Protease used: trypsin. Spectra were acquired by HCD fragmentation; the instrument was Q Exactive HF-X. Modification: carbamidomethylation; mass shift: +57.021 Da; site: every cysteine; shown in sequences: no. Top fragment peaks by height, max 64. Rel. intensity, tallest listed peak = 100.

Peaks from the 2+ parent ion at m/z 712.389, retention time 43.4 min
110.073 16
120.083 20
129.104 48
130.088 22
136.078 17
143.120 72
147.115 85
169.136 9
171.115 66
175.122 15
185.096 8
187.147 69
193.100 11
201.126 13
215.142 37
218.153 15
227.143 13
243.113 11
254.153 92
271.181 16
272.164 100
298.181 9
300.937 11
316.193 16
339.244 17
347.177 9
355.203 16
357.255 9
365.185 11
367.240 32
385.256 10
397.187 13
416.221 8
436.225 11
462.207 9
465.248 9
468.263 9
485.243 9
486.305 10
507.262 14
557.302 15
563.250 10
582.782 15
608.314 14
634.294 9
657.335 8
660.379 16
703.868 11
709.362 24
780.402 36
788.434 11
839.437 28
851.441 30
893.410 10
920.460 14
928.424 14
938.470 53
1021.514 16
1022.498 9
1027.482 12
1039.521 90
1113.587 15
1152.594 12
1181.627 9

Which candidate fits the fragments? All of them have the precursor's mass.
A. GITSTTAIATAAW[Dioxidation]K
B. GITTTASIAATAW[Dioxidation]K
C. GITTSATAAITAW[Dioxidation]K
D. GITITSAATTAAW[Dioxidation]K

D, that is, GITITSAATTAAW[Dioxidation]K. Matched b and y ions stand at 8 for A, 7 for B, 6 for C and 12 for D.

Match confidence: very likely, 90%
Assigned peaks: 129.104 y1-H2O, 130.088 y1-NH3, 143.120 a2, 147.115 y1, 171.115 b2, 187.147 int(IT-CO), 215.142 int(IT), 254.153 b3-H2O, 272.164 b3, 298.181 int(TIT-H2O), 316.193 int(TIT), 347.177 y2-H2O, 365.185 y2, 367.240 b4-H2O, 436.225 y3, 462.207 int(TAAW[Dioxidation]), 507.262 y4, 608.314 y5, 703.868 p-NH3 2+, 709.362 y6, 780.402 y7, 851.441 y8, 920.460 y9-H2O, 938.470 y9, 1021.514 y10-H2O, 1022.498 y10-NH3, 1039.521 y10